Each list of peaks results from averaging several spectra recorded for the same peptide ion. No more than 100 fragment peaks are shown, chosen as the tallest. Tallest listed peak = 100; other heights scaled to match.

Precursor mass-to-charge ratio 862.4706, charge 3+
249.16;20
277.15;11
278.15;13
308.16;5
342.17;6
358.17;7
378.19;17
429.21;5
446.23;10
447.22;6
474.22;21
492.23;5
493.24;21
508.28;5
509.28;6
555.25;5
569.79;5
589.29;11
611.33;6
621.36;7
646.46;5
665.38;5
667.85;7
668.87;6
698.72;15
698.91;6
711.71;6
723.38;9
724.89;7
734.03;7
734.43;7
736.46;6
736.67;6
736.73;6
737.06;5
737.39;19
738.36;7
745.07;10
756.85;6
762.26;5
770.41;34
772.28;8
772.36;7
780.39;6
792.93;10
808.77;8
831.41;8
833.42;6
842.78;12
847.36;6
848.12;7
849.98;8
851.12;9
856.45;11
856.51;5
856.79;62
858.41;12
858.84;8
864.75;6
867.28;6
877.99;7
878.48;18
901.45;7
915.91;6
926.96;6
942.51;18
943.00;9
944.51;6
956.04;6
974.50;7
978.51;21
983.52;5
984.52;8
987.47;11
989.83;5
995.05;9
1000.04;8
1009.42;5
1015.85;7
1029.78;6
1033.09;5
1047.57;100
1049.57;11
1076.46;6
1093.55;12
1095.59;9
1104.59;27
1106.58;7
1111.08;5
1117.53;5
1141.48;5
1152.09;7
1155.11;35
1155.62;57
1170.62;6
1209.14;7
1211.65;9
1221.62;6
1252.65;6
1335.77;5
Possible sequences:
1. YLTNPIEGLHIIKDEDILVAYR 99%
Chemical formula: C119H189N29O35
Backbone bonds with an ion: 16 of 21
Annotated peaks: 1047.57 y18++; 856.79 precursor-NH3+++; 1155.62 y20++ M+1; 1155.11 y20++; 770.41 y20+++; 1104.59 y19++; 474.22 b4-H2O; 978.51 y8; 249.16 a2; 942.51 y16++; 378.19 b3; 1093.55 y9; 277.15 b2; 589.29 b5; 856.45 precursor-H2O+++; 792.93 y13++; 943.00 y16++ M+1; 1095.59 y19-H2O++; 1211.65 y21++; 984.52 b9-NH3; 831.41 b7; 734.43 y6; 621.36 y5; 667.85 y11++; 877.99 y15++; 974.50 b17-NH3++; 611.33 y10++; 1221.62 y10; 736.73 y19+++; 983.52 b9-H2O; 569.79 b10++; 308.16 int(GLH); 492.23 b4; 508.28 y4

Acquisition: The biological source of the sample is Zea mays. Fragmentation used: CID.